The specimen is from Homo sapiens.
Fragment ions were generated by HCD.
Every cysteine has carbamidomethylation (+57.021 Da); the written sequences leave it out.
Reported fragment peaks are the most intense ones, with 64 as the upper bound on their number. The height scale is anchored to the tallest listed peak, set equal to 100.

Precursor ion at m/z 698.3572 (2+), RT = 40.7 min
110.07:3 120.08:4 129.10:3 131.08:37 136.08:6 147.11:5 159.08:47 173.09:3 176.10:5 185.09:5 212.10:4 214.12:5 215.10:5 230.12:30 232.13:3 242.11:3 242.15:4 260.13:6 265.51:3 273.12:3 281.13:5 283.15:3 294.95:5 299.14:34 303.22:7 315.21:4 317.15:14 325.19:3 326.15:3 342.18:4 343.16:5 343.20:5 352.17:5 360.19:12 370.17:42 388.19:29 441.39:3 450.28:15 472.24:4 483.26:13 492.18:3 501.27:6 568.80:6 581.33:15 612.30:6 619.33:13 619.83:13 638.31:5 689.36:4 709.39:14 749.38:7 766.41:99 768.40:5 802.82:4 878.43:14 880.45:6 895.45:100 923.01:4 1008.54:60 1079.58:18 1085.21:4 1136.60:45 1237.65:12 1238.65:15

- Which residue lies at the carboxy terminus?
  The residue is lysine (K).

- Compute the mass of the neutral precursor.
  The expression (m/z − 1.00728) × 2 evaluates to 1394.700 Da.

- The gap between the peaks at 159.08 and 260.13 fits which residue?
  Spacing 101.05 -> threonine (T), residue mass 101.05.

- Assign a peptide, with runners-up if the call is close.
  SATGALEGQMFRK
Confidence in the match: 99%

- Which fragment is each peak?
  895.45: y7
766.41: y6
1008.54: y8
159.08: b2
1136.60: y10
370.17: b5-18
131.08: a2
299.14: b4-18
230.12: int ATG
388.19: b5
1079.58: y9
581.33: y4
1238.65: y11 M+1
450.28: y3
709.39: y5
878.43: y7-17
317.15: b4
619.83: y11^2+ M+1
483.26: b6-18
619.33: y11^2+
1237.65: y11
360.19: a5
303.22: y2
749.38: y6-17
260.13: b3
568.80: y10^2+
612.30: b7-18
501.27: b6
147.11: y1
343.20: int TGAL
212.10: int ATG-18
242.15: int GAL
120.08: F immonium
689.36: precursor-18^2+
129.10: y1-18
242.11: b3-18
173.09: int AT
232.13: a3

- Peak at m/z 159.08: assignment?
  The ion at m/z 159.08 is b2, corresponding to the first 2 residues (SA), charge 1+.

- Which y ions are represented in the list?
  y1, y2, y3, y4, y5, y6, y7, y8, y9, y10 and y11.

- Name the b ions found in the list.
  b2, b3, b4, b5 and b6.